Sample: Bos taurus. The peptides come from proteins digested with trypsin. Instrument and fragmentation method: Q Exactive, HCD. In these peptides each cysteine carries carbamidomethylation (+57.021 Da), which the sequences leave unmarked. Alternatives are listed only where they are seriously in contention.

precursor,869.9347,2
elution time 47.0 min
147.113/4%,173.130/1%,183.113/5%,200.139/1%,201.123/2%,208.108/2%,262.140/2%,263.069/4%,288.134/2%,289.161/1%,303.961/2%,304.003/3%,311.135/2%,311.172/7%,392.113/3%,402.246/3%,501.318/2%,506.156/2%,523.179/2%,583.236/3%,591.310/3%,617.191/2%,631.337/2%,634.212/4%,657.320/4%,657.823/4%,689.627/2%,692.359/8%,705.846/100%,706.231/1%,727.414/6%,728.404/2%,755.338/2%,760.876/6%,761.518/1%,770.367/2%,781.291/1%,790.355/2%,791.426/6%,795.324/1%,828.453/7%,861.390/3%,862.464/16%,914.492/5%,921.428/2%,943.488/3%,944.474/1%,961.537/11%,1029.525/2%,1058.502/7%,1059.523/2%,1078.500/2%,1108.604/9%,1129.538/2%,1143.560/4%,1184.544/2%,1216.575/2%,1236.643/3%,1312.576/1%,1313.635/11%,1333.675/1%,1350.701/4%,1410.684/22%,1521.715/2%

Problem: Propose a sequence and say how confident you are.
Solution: VTQPPSADDTPEVLNR
Estimated probability: 99%

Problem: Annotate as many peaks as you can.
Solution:
ion	m/z
a2	173.13
b2-H2O	183.11
b2	201.12
y2	289.16
b3-H2O	311.17
y3	402.25
y4	501.32
PPSADD internal	583.24
y12++	657.32
y12++ 13C	657.82
y13++	705.85
y6	727.41
y14-H2O++	760.88
y7	828.45
y8	943.49
y9	1058.50
y10	1129.54
y11	1216.58
y12	1313.64
y13	1410.68
y14-NH3	1521.72

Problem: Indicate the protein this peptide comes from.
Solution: Phosphatidate cytidylyltransferase 2 (CDS2, A0JNC1), residues 42 to 57.